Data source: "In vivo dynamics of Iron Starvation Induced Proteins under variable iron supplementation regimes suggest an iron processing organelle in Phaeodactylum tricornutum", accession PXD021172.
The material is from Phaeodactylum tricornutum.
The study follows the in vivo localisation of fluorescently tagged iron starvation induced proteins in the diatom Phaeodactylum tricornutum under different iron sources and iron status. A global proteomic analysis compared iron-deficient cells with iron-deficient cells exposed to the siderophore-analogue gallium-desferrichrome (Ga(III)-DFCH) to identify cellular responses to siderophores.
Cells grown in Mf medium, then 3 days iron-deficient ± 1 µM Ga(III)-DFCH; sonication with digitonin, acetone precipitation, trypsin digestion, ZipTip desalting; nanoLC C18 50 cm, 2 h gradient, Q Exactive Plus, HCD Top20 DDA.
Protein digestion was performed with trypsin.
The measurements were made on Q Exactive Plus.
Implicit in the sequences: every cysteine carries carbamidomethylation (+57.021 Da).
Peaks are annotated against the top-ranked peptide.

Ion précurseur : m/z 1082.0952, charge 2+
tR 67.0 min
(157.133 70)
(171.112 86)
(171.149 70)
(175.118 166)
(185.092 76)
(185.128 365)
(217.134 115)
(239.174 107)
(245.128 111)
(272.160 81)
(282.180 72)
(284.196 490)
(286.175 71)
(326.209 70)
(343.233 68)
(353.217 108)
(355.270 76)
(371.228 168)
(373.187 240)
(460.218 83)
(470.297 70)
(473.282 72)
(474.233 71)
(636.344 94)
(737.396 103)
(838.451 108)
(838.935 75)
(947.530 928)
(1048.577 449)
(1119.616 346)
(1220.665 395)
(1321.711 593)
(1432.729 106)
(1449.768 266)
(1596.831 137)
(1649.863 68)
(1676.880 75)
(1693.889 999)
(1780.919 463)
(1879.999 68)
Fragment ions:
  175.118 y(1)+ +R
  473.282 y(4)+ +QGL
  636.344 y(5)+ +Y
  737.396 y(6)+ +T
  947.530 y(8)+ +PL
  1048.577 y(9)+ +T
  1119.616 y(10)+ +A
  1220.665 y(11)+ +T
  1321.711 y(12)+ +T
  1449.768 y(13)+ +Q
  1596.831 y(14)+ +F
  1693.889 y(15)+ +P
  1780.919 y(16)+ +S
  1879.999 y(17)+ +V
  185.128 b(2)+ +LA
  284.196 b(3)+ +V
  470.297 b(5)+ +VS
  1432.729 y(13)-NH3+
  838.451 y(15)-H2O++
  838.935 y(15)-NH3++
  157.133 a(2)+
  171.112 internal-AV
  185.092 internal-SP
  217.134 internal-PF-CO
  245.128 internal-PF
  286.175 internal-VVS
  373.187 internal-PFQ
  460.218 internal-SPFQ
  474.233 internal-PFQT
Shortlist:
  LAVVSPFQTTATPLTYQGLR: secure
PTMs: none; Share of listed intensity explained: 88%; Taxon: Phaeodactylum tricornutum; Observed mass: 2162.176 Da